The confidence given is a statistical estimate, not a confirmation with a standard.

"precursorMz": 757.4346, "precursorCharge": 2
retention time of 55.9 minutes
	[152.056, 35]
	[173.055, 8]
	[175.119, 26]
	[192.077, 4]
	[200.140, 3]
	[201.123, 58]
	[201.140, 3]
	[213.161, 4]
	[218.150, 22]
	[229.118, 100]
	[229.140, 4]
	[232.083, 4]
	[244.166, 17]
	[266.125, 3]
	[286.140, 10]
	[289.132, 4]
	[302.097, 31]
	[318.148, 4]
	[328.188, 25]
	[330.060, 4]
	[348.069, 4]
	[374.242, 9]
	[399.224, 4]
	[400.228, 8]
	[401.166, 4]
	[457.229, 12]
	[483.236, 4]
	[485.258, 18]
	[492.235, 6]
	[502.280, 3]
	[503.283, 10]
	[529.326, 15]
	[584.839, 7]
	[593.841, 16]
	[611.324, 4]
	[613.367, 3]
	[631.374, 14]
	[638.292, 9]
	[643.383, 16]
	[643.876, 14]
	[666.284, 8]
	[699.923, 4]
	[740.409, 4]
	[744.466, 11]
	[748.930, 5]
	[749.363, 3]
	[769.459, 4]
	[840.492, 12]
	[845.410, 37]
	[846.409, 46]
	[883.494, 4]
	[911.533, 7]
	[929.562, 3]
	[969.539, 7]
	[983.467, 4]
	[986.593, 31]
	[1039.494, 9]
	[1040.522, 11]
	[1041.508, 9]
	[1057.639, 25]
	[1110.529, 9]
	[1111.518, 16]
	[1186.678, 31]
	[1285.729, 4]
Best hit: DLVEAGGKIKEGVAK (0.99)
Molecular formula: C66H116N18O22; Matched intensity: 52%; Bond coverage: 11 of 14; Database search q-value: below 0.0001; From protein: Large ribosomal subunit protein bL12 (rplL, Q5LMQ4); Location: 91-105; Protein's organism: Ruegeria pomeroyi; Measured neutral mass: 1512.855 Da; Residues the ladder does not order: G7-K8, G12-V13, A14-K15
Peaks accounted for: y2 = 218.150 | y4 = 374.242 | y5 = 503.283 | y6 = 631.374 | y7 = 744.466 | y9 = 929.562 | y10 = 986.593 | y11 = 1057.639 | y11++ = 529.326 | y12 = 1186.678 | y12++ = 593.841 | y13 = 1285.729 | y13++ = 643.383 | y14++ = 699.923 | b2 = 229.118 | b3 = 328.188 | b4 = 457.229 | b9 = 883.494 | y2-H2O = 200.140 | y6-H2O = 613.367 | y12-H2O++ = 584.839 | a2 = 201.123 | precursor-NH3++ = 748.930 | internal LV = 213.161 | internal EGV = 286.140

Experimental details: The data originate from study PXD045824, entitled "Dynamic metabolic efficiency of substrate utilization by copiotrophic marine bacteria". The study covers Alteromonas macleodii and Ruegeria pomeroyi DSS-3. Recorded for this sample: strain: DSS-3; material: cells; medium: glucose + acetate. The digest was prepared with trypsin. Acquired on Orbitrap Fusion.